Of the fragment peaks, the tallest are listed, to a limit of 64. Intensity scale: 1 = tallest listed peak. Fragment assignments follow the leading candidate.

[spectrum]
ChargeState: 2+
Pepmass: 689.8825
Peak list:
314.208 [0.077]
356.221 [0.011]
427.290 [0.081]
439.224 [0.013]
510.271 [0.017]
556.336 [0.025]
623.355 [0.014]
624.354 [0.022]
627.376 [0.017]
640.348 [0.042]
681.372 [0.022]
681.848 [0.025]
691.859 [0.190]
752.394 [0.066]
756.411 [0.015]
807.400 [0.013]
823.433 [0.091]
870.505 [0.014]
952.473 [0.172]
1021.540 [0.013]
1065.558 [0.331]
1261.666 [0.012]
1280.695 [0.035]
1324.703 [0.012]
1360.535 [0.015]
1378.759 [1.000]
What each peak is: b(2)+ at 314.21 | b(3)+ at 427.29 | y(3)+ at 439.22 | y(4)+ at 510.27 | b(4)+ at 556.34 | y(5)+ at 623.36 | b(5)+ at 627.38 | y(10)++ at 640.35 | p-NH3++ at 681.37 | y(6)+ at 752.39 | b(6)+ at 756.41 | y(7)+ at 823.43 | y(8)+ at 952.47 | y(9)+ at 1065.56 | y(10)-H2O+ at 1261.67 | p+ at 1378.76
Rank 1: VK(+86.04)LEAEIATYR
Estimated probability: 0.90
Modified residues: hydroxyisobutyrylation on K2
Monoisotopic mass: 1377.7504 Da
Mass error: +0.0 ppm
Bonds covered: 8 of 10
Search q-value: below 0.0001
Protein: Keratin, type I cytoskeletal 18 (Krt18, P05784)
Residues: 364-374
Observed mass: 1377.750 Da

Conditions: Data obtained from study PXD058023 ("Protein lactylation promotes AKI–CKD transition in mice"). The sample is from Mus musculus. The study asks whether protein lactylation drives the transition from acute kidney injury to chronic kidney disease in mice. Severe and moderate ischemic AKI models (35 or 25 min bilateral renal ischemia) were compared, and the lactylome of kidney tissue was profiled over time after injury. Recorded for this sample: material: kidney. The protease here was trypsin. Measurements were performed with timsTOF Pro as the instrument. Note that fragments of known charge are reported as if singly charged.